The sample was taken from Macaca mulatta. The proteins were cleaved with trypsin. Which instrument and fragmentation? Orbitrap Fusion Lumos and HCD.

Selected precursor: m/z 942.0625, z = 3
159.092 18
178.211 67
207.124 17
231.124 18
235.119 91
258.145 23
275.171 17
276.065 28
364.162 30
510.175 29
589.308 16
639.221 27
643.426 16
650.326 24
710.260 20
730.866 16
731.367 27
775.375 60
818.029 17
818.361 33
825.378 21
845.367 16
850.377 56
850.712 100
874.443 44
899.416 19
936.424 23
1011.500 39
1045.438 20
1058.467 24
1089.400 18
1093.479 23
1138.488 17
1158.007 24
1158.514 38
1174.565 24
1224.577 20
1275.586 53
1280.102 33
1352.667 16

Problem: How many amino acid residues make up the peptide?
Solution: 23 residues long.

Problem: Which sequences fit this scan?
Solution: C[Carbamidomethyl]DPHEATC[Carbamidomethyl]YDDGKTYHVGEQWQK
Certainty: 0.99

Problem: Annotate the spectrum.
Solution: y2 = 275.171, y4 = 589.308, y6 = 775.375, y7 = 874.443, y8 = 1011.500, y9 = 1174.565, y12++ = 730.866, y18++ = 1093.479, y19++ = 1158.007, y20+++ = 818.029, y21+++ = 850.377, b2 = 276.065, b4 = 510.175, b5 = 639.221, b6 = 710.260, y2-NH3 = 258.145, internal PHE = 364.162, immonium W = 159.092, y12++ isotope = 731.367, y20+++ isotope = 818.361, y21+++ isotope = 850.712, y19++ isotope = 1158.514